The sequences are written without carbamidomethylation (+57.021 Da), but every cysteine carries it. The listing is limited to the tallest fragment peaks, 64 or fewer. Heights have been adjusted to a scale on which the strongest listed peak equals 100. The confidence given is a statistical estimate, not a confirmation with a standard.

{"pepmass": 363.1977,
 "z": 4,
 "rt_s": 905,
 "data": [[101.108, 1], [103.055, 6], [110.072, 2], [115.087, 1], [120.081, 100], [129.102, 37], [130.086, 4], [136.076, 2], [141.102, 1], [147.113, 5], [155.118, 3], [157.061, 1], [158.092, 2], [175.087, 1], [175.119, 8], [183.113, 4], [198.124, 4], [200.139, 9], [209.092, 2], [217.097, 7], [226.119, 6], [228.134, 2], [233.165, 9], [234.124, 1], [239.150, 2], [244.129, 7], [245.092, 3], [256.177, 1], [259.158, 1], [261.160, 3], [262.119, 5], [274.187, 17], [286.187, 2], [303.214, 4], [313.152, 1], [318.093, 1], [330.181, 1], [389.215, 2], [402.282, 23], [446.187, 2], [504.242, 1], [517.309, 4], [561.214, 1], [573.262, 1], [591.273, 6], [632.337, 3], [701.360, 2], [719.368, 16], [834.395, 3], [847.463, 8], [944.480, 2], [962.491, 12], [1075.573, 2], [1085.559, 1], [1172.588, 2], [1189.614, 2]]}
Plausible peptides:
1. LFNLDKSDDVRK	very high, 99%
Mods: none | Molecular formula: C63H104N18O21 | Precursor mass error: -0.4 ppm | Explained intensity: 75% | Cleavages seen: 10 of 11 | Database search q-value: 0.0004 | Protein: 40S ribosomal protein S6 (PF3D7_1342000, Q8IDR9) | Order not shown by the fragments: L1-F2
Matched peaks: {"147.113": "y1", "303.214": "y2", "402.282": "y3", "517.309": "y4", "259.158": "y4²⁺", "632.337": "y5", "719.368": "y6", "847.463": "y7", "962.491": "y8", "1075.573": "y9", "1189.614": "y10", "261.160": "b2", "129.102": "y1-H2O", "130.086": "y1-NH3", "286.187": "y2-NH3", "701.360": "y6-H2O", "944.480": "y8-H2O", "1172.588": "y10-NH3", "233.165": "a2", "200.139": "NL-CO internal", "228.134": "NL internal", "234.124": "FN-CO internal", "244.129": "DK internal", "256.177": "VR internal", "262.119": "FN internal", "318.093": "SDD internal", "446.187": "DKSD internal", "101.108": "immonium K", "120.081": "immonium F"}

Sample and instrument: Sample origin: Plasmodium falciparum 3D7. Experimental condition: strain: 3D7; genotype: PfMed31 HA-tagged; treatment: bait: PfMed31-HA. Protease used: trypsin. The measurements were made on Q Exactive.